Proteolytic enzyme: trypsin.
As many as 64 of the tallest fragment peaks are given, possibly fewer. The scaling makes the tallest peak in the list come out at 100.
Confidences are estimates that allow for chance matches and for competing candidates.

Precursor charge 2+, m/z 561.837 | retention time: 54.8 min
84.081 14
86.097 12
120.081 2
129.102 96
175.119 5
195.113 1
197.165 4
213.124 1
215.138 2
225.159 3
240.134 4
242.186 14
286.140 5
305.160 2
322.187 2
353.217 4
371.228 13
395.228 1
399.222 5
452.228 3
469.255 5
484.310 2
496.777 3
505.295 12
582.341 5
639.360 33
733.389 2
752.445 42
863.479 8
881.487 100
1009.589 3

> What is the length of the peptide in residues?
9 residues.

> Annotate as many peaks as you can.
175.119	y(1) +R
322.187	y(2) +F
469.255	y(3) +F
582.341	y(4) +L
639.360	y(5) +G
752.445	y(6) +L
881.487	y(7) +E
1009.589	y(8) +K
505.295	y(8) 2+
242.186	b(2) +LK
371.228	b(3) +E
484.310	b(4) +L
305.160	y(2)-NH3
452.228	y(3)-NH3
863.479	y(7)-H2O
496.777	y(8)-NH3 2+
225.159	b(2)-NH3
353.217	b(3)-H2O
84.081	Imm-K-NH3
86.097	Imm-L/I
120.081	Imm-F

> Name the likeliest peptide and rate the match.
LKELGLFFR (99%)